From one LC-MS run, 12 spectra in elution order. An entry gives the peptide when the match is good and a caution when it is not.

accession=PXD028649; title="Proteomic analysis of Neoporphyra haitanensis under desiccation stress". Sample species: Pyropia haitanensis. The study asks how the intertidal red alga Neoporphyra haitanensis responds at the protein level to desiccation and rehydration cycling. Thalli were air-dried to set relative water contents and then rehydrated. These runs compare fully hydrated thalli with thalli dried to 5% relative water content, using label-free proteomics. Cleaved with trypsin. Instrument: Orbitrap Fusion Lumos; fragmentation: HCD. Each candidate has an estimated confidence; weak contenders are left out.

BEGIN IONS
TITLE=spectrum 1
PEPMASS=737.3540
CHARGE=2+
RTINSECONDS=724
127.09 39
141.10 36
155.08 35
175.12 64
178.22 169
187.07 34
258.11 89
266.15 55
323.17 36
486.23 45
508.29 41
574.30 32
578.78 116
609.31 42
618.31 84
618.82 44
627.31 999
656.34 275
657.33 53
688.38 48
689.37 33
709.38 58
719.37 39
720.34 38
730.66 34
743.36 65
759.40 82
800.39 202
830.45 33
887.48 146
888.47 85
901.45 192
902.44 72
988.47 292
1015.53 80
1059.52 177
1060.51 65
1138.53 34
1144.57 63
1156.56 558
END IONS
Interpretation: YGPPASTGSPPTGER
How sure: very high, 99%
Lower-ranked matches: none found
Peak identities:
y1 175.12
y6 656.34
y7 743.36
y8 800.39
y9 901.45
y10 988.47
y11 1059.52
y12 1156.56
y12++ 578.78
y13++ 627.31
b5 486.23
y13-H2O++ 618.31
int. GP-CO 127.09
int. GP 155.08
int. GE 187.07
int. PPA 266.15
int. GPPA 323.17

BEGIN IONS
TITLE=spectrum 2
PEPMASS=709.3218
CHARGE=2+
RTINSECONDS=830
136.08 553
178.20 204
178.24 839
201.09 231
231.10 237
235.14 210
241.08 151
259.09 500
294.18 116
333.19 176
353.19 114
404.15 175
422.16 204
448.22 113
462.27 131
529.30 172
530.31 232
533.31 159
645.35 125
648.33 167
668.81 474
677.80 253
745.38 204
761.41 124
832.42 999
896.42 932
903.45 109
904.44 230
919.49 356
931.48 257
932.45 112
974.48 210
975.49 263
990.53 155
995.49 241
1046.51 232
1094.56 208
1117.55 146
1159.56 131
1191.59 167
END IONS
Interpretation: EEYVSEM(+15.99)ASTVR via the M+1 peak
How sure: high, 90%
Lower-ranked matches: none found
Peak identities:
y4 462.27
y5 533.31
y8 896.42
y9 995.49
b2 259.09
b3 422.16
y7-CH4SO 745.38
y8-CH4SO 832.42
y10-CH4SO 1094.56
b2-H2O 241.08
b3-H2O 404.15
a2 231.10
immonium Y 136.08

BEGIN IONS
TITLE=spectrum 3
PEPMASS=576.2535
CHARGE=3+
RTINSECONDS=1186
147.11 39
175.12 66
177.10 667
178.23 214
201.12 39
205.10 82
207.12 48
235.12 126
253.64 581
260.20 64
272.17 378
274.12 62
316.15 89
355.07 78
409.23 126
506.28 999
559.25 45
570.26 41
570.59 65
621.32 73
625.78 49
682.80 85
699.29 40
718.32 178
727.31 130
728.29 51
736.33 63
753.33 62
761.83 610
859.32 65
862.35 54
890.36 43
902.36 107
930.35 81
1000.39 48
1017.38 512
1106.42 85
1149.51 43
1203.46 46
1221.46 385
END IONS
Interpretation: GFSANVEYTDDPHPR + a sodium ion in place of a proton (+21.982 Da) (site open)
How sure: high, 90%
Lower-ranked matches: none found
Peak identities:
y1 175.12
y2 272.17
y3 409.23
y4 506.28
y4++ 253.64
y5 621.32
y6 736.33
y10++ 625.78
y11++ 682.80
y12++ 718.32
y13++ 761.83
b2 205.10
b7 727.31
b8 890.36
b10 1106.42
b11 1221.46
b13++ 728.29
y13-NH3++ 753.33
b3-H2O 274.12
b6-NH3 559.25
b11-H2O 1203.46
a2 177.10
precursor-H2O+++ 570.26
precursor-NH3+++ 570.59
int. PH 235.12

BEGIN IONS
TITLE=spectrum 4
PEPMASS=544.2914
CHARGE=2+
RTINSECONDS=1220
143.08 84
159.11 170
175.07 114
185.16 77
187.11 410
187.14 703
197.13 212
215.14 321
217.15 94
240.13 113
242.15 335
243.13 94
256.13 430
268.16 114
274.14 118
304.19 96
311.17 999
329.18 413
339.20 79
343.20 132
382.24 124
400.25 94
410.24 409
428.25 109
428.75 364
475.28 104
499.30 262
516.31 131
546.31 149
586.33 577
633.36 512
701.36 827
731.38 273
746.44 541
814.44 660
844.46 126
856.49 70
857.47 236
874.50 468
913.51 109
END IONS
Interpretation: SSVLDSPVGAR
How sure: very high, 99%
Lower-ranked matches: none found
Peak identities:
y5 499.30
y6 586.33
y7 701.36
y8 814.44
y9 913.51
b2 175.07
b3 274.14
b3-H2O 256.13

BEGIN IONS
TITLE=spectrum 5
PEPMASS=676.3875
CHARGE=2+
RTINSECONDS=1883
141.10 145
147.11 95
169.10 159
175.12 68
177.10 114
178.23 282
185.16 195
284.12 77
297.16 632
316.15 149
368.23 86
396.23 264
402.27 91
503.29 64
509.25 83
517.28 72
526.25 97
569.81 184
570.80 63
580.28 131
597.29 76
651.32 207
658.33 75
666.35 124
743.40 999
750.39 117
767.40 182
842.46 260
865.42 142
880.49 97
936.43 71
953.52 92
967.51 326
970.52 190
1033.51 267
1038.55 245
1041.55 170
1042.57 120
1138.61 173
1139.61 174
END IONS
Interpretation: LVPAQVPEDIAAK via the M+1 peak
How sure: very high, 99%
Lower-ranked matches: none found
Peak identities:
y1 147.11
y4 402.27
y7 743.40
y8 842.46
y9 970.52
y10 1041.55
y11 1138.61
y11++ 569.81
a2 185.16
int. PAQ 297.16
int. VPAQ 396.23
int. PEDIA 526.25
int. PEDIAA 597.29
y11 isotope 1139.61

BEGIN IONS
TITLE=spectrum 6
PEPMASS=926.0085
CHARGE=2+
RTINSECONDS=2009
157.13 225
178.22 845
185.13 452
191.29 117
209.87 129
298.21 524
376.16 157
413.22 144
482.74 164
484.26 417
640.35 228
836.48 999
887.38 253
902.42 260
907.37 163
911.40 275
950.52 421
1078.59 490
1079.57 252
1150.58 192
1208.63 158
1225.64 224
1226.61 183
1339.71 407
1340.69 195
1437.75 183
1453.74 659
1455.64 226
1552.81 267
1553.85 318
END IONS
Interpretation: AIIVNNFQNPVGVAHTR via the M+1 peak
How sure: very high, 99%
Lower-ranked matches: none found
Peak identities:
y3 413.22
y4 484.26
y6 640.35
y8 836.48
y9 950.52
y10 1078.59
y11 1225.64
y12 1339.71
y13 1453.74
y14 1552.81
b2 185.13
b3 298.21
y11-NH3 1208.63
a2 157.13
int. NNF 376.16

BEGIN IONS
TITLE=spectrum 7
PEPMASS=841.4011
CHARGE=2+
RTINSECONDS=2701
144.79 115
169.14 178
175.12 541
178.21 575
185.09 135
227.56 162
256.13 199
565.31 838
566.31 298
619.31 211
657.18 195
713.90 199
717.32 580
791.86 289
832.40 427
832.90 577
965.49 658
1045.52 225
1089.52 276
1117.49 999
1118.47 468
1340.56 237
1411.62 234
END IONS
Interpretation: none found

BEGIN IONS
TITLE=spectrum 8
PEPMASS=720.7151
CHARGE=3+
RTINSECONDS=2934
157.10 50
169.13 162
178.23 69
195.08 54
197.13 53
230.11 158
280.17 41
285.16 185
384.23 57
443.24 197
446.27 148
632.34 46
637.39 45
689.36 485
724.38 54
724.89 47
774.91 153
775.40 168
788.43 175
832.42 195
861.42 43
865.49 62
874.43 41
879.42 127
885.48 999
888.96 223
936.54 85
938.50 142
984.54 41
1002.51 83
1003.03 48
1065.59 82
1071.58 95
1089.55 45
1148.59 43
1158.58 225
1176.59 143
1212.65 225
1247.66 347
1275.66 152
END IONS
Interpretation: unassigned

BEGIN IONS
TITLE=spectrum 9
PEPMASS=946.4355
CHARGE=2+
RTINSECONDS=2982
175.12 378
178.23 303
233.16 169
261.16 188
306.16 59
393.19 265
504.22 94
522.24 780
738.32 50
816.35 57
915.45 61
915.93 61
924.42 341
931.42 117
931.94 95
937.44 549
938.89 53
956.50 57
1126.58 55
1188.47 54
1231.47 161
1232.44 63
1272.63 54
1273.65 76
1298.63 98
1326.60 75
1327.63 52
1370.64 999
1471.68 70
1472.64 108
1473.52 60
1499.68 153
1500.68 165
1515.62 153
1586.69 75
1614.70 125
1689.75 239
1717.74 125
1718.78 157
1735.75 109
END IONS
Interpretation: LFVGNLSWNTTDESMR with a sodium ion in place of a proton (+21.982 Da); the site is not settled
How sure: very low, 35%
Lower-ranked matches: none found
Peak identities:
y1 175.12
y2 306.16
y3 393.19
y4 522.24
y12++ 738.32
y14++ 816.35
b2 261.16
b12 1370.64
b13 1499.68
b14 1586.69
b15 1717.74
y4-H2O 504.22
y10-NH3 1231.47
y13-NH3 1515.62
y14-NH3 1614.70
a2 233.16
a13 1471.68
a15 1689.75
precursor-H2O++ 937.44
b13 isotope 1500.68

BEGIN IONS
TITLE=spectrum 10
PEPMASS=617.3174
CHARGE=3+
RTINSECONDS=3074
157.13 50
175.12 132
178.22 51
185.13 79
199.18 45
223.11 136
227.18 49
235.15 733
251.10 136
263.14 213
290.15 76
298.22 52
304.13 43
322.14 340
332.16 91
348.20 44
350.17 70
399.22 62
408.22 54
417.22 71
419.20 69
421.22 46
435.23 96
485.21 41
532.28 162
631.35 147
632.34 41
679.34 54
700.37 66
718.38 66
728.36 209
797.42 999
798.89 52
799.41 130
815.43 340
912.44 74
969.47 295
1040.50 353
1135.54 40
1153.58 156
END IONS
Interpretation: no confident match

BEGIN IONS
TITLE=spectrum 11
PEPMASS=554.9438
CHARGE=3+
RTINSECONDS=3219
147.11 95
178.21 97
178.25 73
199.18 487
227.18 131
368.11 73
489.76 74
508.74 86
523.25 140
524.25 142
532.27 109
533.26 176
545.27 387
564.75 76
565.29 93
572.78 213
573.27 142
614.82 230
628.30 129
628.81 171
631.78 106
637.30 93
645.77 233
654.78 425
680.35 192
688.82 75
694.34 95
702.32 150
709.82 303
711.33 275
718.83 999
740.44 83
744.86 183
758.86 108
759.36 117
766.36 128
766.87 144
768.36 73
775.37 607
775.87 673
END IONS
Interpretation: unidentified

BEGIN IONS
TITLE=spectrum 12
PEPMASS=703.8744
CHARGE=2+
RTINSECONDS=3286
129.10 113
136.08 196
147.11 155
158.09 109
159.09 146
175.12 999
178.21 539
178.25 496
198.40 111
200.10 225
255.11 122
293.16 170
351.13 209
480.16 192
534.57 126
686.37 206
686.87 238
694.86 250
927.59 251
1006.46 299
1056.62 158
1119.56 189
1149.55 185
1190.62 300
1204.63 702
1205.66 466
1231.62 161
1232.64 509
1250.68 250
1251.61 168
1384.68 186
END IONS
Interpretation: AQEEWNILILR with a sodium ion in place of a proton (+21.982 Da); the site is not settled
How sure: high, 90%
Lower-ranked matches: none found
Peak identities:
y1 175.12
y7 927.59
y8 1056.62
b2 200.10
b3 351.13
b4 480.16
b8 1006.46
b9 1119.56
b10 1232.64
y1-NH3 158.09
y9-NH3 1190.62
a10 1204.63
precursor-H2O++ 694.86
immonium W 159.09